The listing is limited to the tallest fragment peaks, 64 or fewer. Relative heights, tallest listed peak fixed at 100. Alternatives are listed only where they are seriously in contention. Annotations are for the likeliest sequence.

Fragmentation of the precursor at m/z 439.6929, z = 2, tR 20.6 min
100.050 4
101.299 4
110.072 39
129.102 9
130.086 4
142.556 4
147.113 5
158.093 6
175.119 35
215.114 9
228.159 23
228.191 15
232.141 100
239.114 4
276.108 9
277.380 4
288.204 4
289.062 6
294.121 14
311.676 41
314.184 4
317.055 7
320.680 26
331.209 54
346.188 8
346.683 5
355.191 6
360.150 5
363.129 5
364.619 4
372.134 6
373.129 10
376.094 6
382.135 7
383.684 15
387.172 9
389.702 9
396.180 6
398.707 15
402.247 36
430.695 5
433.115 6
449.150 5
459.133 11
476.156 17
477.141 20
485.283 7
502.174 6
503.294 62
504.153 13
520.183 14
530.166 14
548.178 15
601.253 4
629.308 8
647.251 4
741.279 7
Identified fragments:
y2 232.141
y5 503.294
y3 331.209
y6-H2O++ 311.676
immonium H 110.072
y4 402.247
y1 175.119
y6++ 320.680
b4 477.141
b5 548.178
a5 520.183
b5-H2O 530.166
b4-H2O 459.133
y2-NH3 215.114
y7-H2O++ 387.172
y5-H2O 485.283
b3 376.094
y7++ 396.180
y1-NH3 158.093
internal C(triox)H 289.062
b6 647.251
y3-NH3 314.184
internal HT 239.114
Possible peptides:
1. SC(triox)HTAVGR | highly likely, 90%
Elemental formula: C32H55N13O14S
Monoisotopic mass: 877.3712 Da
Error: +0.0 ppm
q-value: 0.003
Measured neutral mass: 877.371 Da
Stretches of unproven order: none

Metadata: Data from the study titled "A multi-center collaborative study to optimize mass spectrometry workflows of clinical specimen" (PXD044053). Sample species: Homo sapiens. Round-robin benchmarking of clinical proteomics workflows: six laboratories analysed the same pooled human plasma and cerebrospinal fluid samples with their own best-practice sample preparation and LC-MS setups, in two rounds before and after sharing protocols. Workflows were compared for identifications, data completeness, retention time and quantitative precision, and inter-laboratory reproducibility. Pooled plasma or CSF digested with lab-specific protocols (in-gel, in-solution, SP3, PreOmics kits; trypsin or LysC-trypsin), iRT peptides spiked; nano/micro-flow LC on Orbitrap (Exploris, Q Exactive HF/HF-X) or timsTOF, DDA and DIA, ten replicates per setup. Enzyme used for proteolysis: trypsin. Fragmentation used: HCD.